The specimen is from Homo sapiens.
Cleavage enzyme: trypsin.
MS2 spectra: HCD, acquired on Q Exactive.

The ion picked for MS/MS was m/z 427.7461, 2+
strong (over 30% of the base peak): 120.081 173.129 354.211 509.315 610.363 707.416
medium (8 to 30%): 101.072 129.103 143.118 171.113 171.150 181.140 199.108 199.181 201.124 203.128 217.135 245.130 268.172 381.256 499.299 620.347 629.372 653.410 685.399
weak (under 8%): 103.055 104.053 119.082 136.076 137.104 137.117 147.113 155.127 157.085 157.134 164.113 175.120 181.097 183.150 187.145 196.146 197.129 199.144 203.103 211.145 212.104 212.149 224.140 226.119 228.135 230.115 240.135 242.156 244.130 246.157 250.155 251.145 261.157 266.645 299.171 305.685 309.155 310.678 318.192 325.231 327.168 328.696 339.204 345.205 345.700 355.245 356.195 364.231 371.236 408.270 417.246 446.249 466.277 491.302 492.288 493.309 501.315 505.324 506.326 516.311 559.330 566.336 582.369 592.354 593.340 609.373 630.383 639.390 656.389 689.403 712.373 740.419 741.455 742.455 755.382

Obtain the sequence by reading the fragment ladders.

The precursor at m/z 427.7461, charge 2+, has a neutral mass of 853.478 Da.

y ladder from the C-terminus, baseline water + proton = 19.018:
y1 181.140: +162.122 = R(+6.02)
y2 268.172: +87.032 = S
y3 381.256: +113.084 = L/I
y4 509.315: +128.059 = Q
y5 610.363: +101.048 = T
y6 707.416: +97.053 = P
Remainder from the last y ion to MH+: 147.07 = F

Matched peptide: FPTQLSR[Label:13C(6)]. Calculated mass: 853.475 Da. Telling L from I takes more than these masses.

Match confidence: 0.99
Peak identities: 101.072 Imm-Q | 120.081 Imm-F | 164.113 y1-NH3 | 171.113 internal PT-CO | 173.129 internal LS-CO | 181.097 internal PT-H2O | 181.140 y1 | 199.108 internal PT | 201.124 internal LS | 212.104 internal TQ-H2O | 217.135 a2 | 230.115 internal TQ | 245.130 b2 | 246.157 y4-H2O^2 | 251.145 y2-NH3 | 268.172 y2 | 305.685 y5^2 | 309.155 internal PTQ-H2O | 327.168 internal PTQ | 345.205 y6-H2O^2 | 345.700 y6-NH3^2 | 354.211 y6^2 | 364.231 y3-NH3 | 381.256 y3 | 491.302 y4-H2O | 492.288 y4-NH3 | 509.315 y4 | 592.354 y5-H2O | 593.340 y5-NH3 | 610.363 y5 | 689.403 y6-H2O | 707.416 y6